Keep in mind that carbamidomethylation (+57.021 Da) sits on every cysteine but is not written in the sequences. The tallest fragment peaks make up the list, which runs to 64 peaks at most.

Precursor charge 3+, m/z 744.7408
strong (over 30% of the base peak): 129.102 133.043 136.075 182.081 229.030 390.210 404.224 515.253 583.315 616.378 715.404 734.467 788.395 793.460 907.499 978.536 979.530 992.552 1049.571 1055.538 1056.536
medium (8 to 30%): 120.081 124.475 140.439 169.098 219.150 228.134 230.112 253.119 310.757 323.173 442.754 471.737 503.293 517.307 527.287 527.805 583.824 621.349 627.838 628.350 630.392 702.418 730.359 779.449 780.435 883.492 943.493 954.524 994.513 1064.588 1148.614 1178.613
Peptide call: RVTITGSPAATQAAQYLISQR (0.99)
Modified residues: none
Molecular formula: C96H162N30O31
Calculated mass: 2231.2022 Da
Matched intensity: 28%
Taxon: Homo sapiens
Order taken from the database: R1-S7, P8-A9, T11-Q12, S19-R21
Peak annotations: b7 at 715.404 | y3 at 390.210 | y9 at 1049.571 | b12-H2O++ at 583.315 | y7 at 907.499 | imm. Y at 136.075 | y8 at 978.536 | y5 at 616.378 | b10 at 954.524 | b9 at 883.492 | y4 at 503.293 | y6 at 779.449 | b13++ at 627.838

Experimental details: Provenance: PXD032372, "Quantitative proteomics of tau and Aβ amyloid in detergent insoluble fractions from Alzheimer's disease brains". The sample derives from Homo sapiens. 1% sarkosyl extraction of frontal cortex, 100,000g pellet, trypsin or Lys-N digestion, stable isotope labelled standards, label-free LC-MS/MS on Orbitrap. Conditions of this sample: material: frontal cortex; clinical group: Alzheimer's disease. Proteins were proteolysed with trypsin. Note that the data were acquired on Orbitrap Eclipse with HCD fragmentation.